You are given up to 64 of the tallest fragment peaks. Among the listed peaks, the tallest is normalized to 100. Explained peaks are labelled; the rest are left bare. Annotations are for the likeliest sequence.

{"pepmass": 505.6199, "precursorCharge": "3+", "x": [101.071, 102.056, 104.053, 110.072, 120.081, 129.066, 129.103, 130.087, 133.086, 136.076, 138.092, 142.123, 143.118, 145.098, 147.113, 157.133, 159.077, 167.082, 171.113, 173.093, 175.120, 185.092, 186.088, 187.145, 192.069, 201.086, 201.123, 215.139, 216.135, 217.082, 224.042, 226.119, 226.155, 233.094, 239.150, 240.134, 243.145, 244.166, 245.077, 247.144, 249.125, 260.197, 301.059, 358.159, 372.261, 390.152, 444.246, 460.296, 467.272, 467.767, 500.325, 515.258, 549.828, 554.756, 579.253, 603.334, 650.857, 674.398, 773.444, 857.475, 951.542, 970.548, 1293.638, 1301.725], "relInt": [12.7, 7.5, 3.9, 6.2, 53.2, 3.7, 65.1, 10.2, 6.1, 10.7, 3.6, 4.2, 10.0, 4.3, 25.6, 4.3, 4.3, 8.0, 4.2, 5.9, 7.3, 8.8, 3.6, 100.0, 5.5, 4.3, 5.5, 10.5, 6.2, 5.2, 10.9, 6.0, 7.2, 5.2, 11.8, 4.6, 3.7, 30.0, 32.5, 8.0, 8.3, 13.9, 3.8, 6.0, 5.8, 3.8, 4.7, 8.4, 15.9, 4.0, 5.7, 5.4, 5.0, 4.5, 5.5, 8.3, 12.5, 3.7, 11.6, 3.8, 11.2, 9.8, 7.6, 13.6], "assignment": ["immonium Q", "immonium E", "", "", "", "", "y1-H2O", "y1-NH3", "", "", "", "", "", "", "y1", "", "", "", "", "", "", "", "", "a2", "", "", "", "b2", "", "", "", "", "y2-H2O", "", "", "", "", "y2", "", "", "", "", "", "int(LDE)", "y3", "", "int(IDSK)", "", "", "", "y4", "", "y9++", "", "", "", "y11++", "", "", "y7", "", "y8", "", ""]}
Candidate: TIDSKLDELQKPK (high)
Intensity explained: 45%
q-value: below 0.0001
Observed mass: 1513.838 Da
Residues whose order the peaks leave open: T1-I2, D3-S4, D7-L9

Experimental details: The sample was prepared from Bacillus subtilis subsp. subtilis str. 168. Conditions of this sample: strain: 168. Digested with trypsin. The measurements were made on Q Exactive.